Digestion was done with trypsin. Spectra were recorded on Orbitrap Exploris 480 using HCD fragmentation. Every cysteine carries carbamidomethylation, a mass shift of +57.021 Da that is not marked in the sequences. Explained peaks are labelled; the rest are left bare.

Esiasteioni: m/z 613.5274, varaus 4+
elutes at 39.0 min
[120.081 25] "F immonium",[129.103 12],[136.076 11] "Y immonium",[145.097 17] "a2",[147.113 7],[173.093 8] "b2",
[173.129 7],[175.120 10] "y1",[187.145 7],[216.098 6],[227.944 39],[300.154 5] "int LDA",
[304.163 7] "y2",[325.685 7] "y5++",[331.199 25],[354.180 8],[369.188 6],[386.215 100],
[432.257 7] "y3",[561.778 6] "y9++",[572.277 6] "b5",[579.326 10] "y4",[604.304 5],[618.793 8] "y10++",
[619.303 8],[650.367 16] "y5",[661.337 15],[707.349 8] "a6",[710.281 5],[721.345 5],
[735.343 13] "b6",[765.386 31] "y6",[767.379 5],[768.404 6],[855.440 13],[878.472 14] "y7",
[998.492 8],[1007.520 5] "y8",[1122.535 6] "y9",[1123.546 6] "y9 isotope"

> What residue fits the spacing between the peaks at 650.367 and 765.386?
A difference of 115.019 is observed; it matches aspartate (D), residue mass 115.027.

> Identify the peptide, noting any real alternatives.
TADRQYM(+15.99)EGFNDELDAFKER
Match confidence: almost certain, 99%
Alternative assignments: n/a

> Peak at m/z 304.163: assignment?
Ion y2 is the peak at m/z 304.163: the last 2 residues (ER), charge 1+.

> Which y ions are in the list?
y1, y2, y3, y4, y5, y6, y7, y8, y9 and y10.

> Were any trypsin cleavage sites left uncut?
The peptide has 2, after R4 and K18.